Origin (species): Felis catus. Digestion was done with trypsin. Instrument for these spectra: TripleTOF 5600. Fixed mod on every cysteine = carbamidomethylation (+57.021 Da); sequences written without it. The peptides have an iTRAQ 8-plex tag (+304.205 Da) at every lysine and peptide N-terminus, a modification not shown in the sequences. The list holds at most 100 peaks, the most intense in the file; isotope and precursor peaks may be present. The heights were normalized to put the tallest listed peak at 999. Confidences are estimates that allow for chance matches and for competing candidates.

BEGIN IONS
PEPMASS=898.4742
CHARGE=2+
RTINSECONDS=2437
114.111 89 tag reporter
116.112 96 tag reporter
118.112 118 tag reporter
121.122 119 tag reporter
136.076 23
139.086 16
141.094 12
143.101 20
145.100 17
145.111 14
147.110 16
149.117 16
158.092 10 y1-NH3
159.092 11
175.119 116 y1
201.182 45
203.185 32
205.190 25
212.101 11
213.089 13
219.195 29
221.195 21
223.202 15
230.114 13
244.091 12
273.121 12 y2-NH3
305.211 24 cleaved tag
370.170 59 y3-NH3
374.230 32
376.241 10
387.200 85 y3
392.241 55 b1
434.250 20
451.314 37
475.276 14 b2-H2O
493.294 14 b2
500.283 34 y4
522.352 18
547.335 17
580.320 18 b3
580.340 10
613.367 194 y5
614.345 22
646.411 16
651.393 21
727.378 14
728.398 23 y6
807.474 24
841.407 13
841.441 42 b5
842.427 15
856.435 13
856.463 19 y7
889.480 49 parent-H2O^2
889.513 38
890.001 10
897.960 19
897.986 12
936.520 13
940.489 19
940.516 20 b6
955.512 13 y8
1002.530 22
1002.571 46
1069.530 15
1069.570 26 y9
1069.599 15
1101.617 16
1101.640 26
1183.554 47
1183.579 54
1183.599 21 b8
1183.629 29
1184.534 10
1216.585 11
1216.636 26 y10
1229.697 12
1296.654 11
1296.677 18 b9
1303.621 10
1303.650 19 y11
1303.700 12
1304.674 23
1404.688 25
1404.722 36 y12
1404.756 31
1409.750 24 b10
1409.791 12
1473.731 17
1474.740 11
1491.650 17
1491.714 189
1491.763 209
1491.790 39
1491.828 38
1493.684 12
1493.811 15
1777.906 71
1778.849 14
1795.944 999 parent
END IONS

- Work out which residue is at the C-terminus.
  The residue is arginine (R).

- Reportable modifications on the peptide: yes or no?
  No, none to report.

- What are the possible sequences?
  STSFNVQDLLPDR, very high

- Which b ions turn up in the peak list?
  b1, b2, b3, b5, b6, b8, b9 and b10.

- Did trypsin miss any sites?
  No missed cleavages.